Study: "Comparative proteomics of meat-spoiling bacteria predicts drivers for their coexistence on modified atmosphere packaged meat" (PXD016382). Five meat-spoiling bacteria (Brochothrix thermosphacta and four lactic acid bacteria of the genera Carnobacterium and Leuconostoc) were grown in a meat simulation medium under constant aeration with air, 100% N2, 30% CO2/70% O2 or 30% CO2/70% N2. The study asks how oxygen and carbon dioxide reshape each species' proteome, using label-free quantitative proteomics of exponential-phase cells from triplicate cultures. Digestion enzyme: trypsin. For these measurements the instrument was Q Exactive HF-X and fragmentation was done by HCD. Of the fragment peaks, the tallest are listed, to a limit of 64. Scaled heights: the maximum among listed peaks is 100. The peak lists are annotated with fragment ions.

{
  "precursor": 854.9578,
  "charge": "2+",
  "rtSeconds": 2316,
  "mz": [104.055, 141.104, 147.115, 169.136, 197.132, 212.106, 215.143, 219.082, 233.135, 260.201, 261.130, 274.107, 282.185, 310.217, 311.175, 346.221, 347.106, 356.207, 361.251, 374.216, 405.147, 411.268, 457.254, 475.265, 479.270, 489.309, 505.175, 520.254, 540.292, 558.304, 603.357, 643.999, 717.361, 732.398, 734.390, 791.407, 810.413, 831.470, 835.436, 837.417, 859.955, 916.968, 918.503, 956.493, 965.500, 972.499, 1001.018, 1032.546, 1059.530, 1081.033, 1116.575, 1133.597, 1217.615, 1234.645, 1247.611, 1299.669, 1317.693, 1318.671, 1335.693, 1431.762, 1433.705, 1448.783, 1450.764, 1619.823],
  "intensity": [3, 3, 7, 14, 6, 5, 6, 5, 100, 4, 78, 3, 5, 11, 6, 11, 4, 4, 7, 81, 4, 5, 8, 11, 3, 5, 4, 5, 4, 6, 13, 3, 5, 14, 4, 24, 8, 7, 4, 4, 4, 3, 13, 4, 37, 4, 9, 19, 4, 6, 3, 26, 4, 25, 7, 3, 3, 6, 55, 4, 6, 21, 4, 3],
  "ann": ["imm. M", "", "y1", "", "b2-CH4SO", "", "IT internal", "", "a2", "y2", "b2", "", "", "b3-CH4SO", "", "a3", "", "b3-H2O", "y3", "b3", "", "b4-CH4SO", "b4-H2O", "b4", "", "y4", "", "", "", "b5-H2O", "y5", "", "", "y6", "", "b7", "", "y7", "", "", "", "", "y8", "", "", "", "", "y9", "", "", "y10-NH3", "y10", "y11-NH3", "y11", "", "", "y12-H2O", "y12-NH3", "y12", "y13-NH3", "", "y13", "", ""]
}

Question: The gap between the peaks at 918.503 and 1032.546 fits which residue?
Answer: The peaks are 114.043 apart, matching asparagine (N) with residue mass 114.043.

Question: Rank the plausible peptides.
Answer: M(+15.99)IITTTNSVENQTIK
Chance of being right: 0.99
Next best: none in contention

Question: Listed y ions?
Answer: y1, y2, y3, y4, y5, y6, y7, y8, y9, y10, y11, y12 and y13.